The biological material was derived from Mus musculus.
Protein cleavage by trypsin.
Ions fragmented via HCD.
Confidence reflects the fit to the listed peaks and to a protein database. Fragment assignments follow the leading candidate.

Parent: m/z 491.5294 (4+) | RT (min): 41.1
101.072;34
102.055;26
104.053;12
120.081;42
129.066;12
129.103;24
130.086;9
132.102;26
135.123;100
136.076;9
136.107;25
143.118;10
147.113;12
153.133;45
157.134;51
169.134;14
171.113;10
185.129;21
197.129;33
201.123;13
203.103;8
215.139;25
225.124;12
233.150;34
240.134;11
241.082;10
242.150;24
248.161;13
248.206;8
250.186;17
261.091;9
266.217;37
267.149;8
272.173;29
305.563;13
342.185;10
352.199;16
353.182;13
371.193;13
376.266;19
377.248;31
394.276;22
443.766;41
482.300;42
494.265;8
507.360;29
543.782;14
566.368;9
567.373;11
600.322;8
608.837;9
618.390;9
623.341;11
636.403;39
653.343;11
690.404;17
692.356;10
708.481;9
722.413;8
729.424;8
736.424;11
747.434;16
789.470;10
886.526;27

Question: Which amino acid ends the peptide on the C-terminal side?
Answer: The residue is lysine (K).

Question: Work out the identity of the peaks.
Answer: 153.133 (y1) | 266.217 (y2) | 394.276 (y3) | 507.360 (y4) | 636.403 (y5) | 185.129 (b2) | 692.356 (b6) | 543.782 (b9 2+) | 600.322 (b10 2+) | 135.123 (y1-H2O) | 136.107 (y1-NH3) | 248.206 (y2-H2O) | 376.266 (y3-H2O) | 377.248 (y3-NH3) | 618.390 (y5-H2O) | 747.434 (y6-NH3) | 157.134 (a2) | 353.182 (internal ELQ-H2O) | 371.193 (internal ELQ) | 101.072 (imm. Q) | 102.055 (imm. E) | 104.053 (imm. M)

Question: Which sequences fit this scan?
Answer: ALK(+6)DEEK(+6)MELQEIQLK(+6)
P(correct): 99%
Competing matches: nothing close

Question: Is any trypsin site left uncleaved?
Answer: Count: 0.

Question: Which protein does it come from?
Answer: Tropomyosin alpha-3 chain (Tpm3, P21107), residues 135 to 150; number of other genes with the same peptide: 1.

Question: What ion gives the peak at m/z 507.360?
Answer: The annotation at m/z 507.360 is y4, which stands for the last 4 residues (IQLK), charge 1+.

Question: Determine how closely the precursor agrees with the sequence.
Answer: The m/z calculates to 491.5283, so the error is +2.2 ppm.